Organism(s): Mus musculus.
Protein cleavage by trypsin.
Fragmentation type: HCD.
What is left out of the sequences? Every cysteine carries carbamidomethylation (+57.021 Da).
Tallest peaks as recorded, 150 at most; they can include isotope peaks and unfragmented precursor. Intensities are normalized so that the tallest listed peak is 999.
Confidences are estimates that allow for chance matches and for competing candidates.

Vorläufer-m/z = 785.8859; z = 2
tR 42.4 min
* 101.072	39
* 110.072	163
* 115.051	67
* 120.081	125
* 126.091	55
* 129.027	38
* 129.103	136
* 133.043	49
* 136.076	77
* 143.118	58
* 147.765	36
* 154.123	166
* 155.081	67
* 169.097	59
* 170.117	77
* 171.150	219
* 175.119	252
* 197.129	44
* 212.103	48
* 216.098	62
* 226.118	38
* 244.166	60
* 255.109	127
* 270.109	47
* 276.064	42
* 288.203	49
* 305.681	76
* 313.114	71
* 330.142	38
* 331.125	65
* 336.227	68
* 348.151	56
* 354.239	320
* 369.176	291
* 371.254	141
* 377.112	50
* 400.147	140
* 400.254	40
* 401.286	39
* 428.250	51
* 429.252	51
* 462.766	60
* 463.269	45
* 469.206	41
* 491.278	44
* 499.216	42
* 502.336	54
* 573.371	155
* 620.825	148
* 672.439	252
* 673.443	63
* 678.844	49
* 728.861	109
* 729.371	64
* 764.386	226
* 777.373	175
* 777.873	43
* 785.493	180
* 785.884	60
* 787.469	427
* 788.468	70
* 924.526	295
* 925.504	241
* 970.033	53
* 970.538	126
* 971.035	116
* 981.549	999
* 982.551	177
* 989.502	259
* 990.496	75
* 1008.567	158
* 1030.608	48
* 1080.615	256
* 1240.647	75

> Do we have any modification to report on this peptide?
Yes. Modification entry: carbamylation on the N-terminus.

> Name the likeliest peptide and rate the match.
[Carbamyl]-ATDCVGHDVATLLR (90%)

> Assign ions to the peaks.
110.072 [H immonium], 115.051 [b1], 133.043 [C(cam) immonium], 175.119 [y1], 216.098 [b2], 276.064 [internal DC], 288.203 [y2], 313.114 [b3-H2O], 331.125 [b3], 377.112 [internal TDC], 401.286 [y3], 462.766 [y8²⁺], 463.269 [y8²⁺ M+1], 491.278 [y9²⁺], 502.336 [y4], 573.371 [y5], 620.825 [y11²⁺], 672.439 [y6], 673.443 [y6 M+1], 728.861 [y13²⁺], 777.373 [p-NH3²⁺], 777.873 [p-NH3²⁺ M+1], 785.884 [p²⁺], 924.526 [y8], 981.549 [y9], 982.551 [y9 M+1], 1080.615 [y10], 1240.647 [y11]

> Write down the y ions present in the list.
y1, y2, y3, y4, y5, y6, y8, y9, y10, y11 and y13.

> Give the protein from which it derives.
Hexokinase-1 (Hk1, P17710), residues 681 to 694.

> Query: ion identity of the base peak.
That peak, m/z 981.549, is y9: the last 9 residues (GHDVATLLR), charge 1+.

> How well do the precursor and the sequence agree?
theoretical_mz=785.8857; error=+0.2 ppm.